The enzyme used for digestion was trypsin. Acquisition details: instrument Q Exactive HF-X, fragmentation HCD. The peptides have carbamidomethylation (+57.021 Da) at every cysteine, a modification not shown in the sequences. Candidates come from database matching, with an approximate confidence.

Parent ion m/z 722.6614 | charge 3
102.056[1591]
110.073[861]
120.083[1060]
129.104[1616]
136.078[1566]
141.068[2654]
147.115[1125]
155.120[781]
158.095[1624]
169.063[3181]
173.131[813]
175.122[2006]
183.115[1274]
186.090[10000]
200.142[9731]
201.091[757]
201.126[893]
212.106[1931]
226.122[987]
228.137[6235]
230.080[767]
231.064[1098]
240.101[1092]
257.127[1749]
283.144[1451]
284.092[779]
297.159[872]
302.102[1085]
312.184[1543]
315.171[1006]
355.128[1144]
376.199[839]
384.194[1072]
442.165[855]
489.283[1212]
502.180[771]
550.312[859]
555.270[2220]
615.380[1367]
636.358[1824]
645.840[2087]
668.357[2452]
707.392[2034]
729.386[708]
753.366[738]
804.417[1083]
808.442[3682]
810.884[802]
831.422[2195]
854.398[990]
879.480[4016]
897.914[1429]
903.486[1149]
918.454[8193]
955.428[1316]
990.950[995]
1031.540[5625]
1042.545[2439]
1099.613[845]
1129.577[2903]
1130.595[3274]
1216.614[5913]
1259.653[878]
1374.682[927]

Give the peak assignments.
102.056 → Imm-E
110.073 → Imm-H
136.078 → Imm-Y
158.095 → a2
169.063 → b2-NH3
173.131 → int IS-CO
175.122 → y1
183.115 → int IS-H2O
186.090 → b2
201.126 → int IS
240.101 → b3-NH3
257.127 → b3
312.184 → y2
355.128 → b4-NH3
442.165 → b5-NH3
555.270 → y4
668.357 → y5
753.366 → y12²⁺
810.884 → y13²⁺
831.422 → y6
854.398 → y14²⁺
897.914 → y15²⁺
918.454 → y7
955.428 → y16²⁺
990.950 → y17²⁺
1031.540 → y8
1259.653 → y10
1374.682 → y11

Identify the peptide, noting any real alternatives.
ANADSSDMDEVISYLNEHR
Assignment confidence: 0.99
Apparently also in the isolation window: NLSSYATAFLNSR, charge 2, m/z 722.38; its peaks: b2 228.137, b3 315.171, y3 376.199, y4 489.283, y5 636.358, y6 707.392, y7 808.442, y8 879.480, y9 1042.545, y10 1129.577, y11 1216.614